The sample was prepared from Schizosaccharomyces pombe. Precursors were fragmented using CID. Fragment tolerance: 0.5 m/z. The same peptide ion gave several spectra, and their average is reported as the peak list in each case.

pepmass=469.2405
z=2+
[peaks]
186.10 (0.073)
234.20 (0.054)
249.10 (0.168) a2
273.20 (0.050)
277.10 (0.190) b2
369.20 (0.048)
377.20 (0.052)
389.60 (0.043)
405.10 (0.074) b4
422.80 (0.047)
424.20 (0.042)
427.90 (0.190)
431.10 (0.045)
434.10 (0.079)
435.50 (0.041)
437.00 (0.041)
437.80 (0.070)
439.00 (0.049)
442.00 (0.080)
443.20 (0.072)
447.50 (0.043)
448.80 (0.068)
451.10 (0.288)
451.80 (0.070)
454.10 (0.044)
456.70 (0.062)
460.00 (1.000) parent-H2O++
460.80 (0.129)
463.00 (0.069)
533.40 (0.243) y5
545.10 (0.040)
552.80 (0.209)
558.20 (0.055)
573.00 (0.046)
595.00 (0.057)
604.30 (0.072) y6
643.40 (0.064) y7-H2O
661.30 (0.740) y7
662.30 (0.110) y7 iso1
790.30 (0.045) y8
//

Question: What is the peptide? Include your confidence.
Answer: FEGAGTSLR, 99%

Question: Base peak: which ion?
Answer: That peak, m/z 460.00, is parent-H2O++: the whole peptide after loss of water.

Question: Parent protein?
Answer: Ubiquitin fusion degradation protein 1 (ufd1, O42915), residues 312 to 320.